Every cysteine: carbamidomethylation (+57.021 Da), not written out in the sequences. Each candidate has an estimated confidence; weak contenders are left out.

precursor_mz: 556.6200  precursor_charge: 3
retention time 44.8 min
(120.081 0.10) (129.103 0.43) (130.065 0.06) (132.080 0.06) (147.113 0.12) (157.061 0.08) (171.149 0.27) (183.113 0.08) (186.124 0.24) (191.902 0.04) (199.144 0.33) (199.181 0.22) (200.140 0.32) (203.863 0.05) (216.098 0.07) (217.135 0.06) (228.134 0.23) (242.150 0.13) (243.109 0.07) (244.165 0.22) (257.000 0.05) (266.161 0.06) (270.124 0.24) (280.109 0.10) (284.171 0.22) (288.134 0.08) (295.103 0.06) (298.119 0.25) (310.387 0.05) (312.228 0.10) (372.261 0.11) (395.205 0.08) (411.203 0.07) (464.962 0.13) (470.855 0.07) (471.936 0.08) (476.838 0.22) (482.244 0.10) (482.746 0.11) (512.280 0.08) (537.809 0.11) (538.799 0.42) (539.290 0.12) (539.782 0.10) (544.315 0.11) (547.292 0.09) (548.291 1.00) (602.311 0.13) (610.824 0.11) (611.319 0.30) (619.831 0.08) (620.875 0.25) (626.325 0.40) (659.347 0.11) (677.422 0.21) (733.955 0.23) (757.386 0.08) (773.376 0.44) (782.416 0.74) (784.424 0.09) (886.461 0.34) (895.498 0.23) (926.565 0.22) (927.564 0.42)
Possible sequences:
1. EWIQNTLGVNVEHK at M+1 0.35
2. EWIQN[+0.9840]TLGVNVEHK 0.30
3. EWIQ[+0.9840]NTLGVNVEHK 0.20
Source protein: Alkyldihydroxyacetonephosphate synthase, peroxisomal (AGPS, O00116)
Protein positions: 130-143
Annotated peaks for the first candidate:
(120.081 0.10)[unassigned] (129.103 0.43)[y1-H2O] (130.065 0.06)[unassigned] (132.080 0.06)[unassigned] (147.113 0.12)[y1] (157.061 0.08)[unassigned] (171.149 0.27)[unassigned] (183.113 0.08)[unassigned] (186.124 0.24)[unassigned] (191.902 0.04)[unassigned] (199.144 0.33)[unassigned] (199.181 0.22)[unassigned] (200.140 0.32)[unassigned] (203.863 0.05)[unassigned] (216.098 0.07)[unassigned] (217.135 0.06)[unassigned] (228.134 0.23)[unassigned] (242.150 0.13)[unassigned] (243.109 0.07)[unassigned] (244.165 0.22)[unassigned] (257.000 0.05)[unassigned] (266.161 0.06)[y2-H2O] (270.124 0.24)[unassigned] (280.109 0.10)[unassigned] (284.171 0.22)[y2] (288.134 0.08)[a2] (295.103 0.06)[unassigned] (298.119 0.25)[b2-H2O] (310.387 0.05)[unassigned] (312.228 0.10)[unassigned] (372.261 0.11)[unassigned] (395.205 0.08)[y3-H2O] (411.203 0.07)[b3-H2O] (464.962 0.13)[unassigned] (470.855 0.07)[unassigned] (471.936 0.08)[unassigned] (476.838 0.22)[unassigned] (482.244 0.10)[unassigned] (482.746 0.11)[unassigned] (512.280 0.08)[y4] (537.809 0.11)[unassigned] (538.799 0.42)[unassigned] (539.290 0.12)[unassigned] (539.782 0.10)[unassigned] (544.315 0.11)[unassigned] (547.292 0.09)[unassigned] (548.291 1.00)[unassigned] (602.311 0.13)[unassigned] (610.824 0.11)[y11-H2O 2+] (611.319 0.30)[y11-NH3 2+] (619.831 0.08)[y11 2+] (620.875 0.25)[unassigned] (626.325 0.40)[y5] (659.347 0.11)[unassigned] (677.422 0.21)[unassigned] (733.955 0.23)[unassigned] (757.386 0.08)[unassigned] (773.376 0.44)[unassigned] (782.416 0.74)[y7] (784.424 0.09)[unassigned] (886.461 0.34)[unassigned] (895.498 0.23)[y8] (926.565 0.22)[unassigned] (927.564 0.42)[unassigned]

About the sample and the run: Organism of origin: Homo sapiens. Proteolysis: trypsin. Dissociation method: HCD.